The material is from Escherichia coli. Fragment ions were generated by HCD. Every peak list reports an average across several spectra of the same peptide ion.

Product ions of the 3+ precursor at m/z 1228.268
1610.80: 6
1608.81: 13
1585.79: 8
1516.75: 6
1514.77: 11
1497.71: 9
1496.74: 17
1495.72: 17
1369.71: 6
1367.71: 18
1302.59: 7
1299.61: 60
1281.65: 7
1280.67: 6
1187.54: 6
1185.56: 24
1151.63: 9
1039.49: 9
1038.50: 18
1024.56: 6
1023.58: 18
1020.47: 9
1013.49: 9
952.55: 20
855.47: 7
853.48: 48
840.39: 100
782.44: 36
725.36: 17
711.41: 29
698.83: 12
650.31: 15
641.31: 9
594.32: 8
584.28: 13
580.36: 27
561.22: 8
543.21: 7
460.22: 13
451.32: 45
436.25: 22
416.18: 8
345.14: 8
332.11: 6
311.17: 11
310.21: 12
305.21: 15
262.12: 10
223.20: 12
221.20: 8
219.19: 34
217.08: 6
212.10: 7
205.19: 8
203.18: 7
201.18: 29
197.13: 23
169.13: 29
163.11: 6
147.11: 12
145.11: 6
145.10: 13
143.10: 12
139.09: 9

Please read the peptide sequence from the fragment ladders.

A precursor at m/z 1228.268 with charge 3+ means a neutral mass of 3681.782 Da.

The y-ion series, read from the C-terminus, with a start of 19.018 (water plus a proton):
y1 451.32: +432.30 = K(+304.21)
y2 580.36: +129.04 = E
y3 711.41: +131.05 = M
y4 782.44: +71.03 = A
y5 853.48: +71.04 = A
y6 952.55: +99.07 = V
y7 1023.58: +71.03 = A
y8 1151.63: +128.05 = Q
y9 1280.67: +129.04 = E
y10 1367.71: +87.04 = S
y11 1514.77: +147.06 = F
y12 1585.79: +71.02 = A
Last y ion to MH+: 2097.00 = an unread stretch

The b series goes from the N-terminus, and its starting value is a proton (1.007):
b1 436.25: +435.24 = M with the terminal +304.21
b3 594.32: +158.07 = a mass that would fit A + S, or G + T
b4 725.36: +131.04 = M
b5 840.39: +115.03 = D
b7 1038.50: +198.11 = a mass that would fit P + T
b8 1185.56: +147.06 = F
b9 1299.61: +114.05 = N
b11 1495.72: +196.11 = a mass that would fit P + V
b12 1608.81: +113.09 = L/I

From b 1608.81, y 1585.79 and the neutral mass: 489.20 = an unread stretch

Result: (itraq8)-M(158.07 Da)MD(198.11 Da)FN(196.11 Da)L(489.20 Da)AFSEQAVAAMEK(itraq8), incomplete where a mass is shown. L stands for leucine or isoleucine, which have the same mass.

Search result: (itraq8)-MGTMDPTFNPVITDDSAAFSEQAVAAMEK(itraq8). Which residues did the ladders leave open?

Gap 158.07 -> GT (158.069)
Gap 198.11 -> PT (198.100)
Gap 196.11 -> PV (196.121)
Gap 489.20 -> TDDSA (489.171)
Whole peptide: calculated 3681.783 Da, measured 3681.782.

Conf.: 99%
Labelled peaks: 840.39 b5, 1299.61 b9, 853.48 y5, 451.32 y1, 782.44 y4, 711.41 y3, 169.13 int. PV-CO, 580.36 y2, 1185.56 b8, 197.13 int. PV, 436.25 b1, 952.55 y6, 1367.71 y10, 1038.50 b7, 1023.58 y7, 1496.74 b11 13C, 725.36 b4, 1495.72 b11, 305.21 whole tag, 1608.81 b12, 460.22 int. PTFN, 310.21 int. PVI, 311.17 int. NPV, 1514.77 y11, 262.12 int. FN, 1020.47 b7-H2O, 1151.63 y8, 1039.49 b7 13C, 641.31 int. PVITDD, 594.32 b3, 1585.79 y12, 345.14 int. SEQ, 416.18 int. SEQA, 212.10 int. NP, 1281.65 y9 13C, 217.08 int. TD, 332.11 int. TDD, 1280.67 y9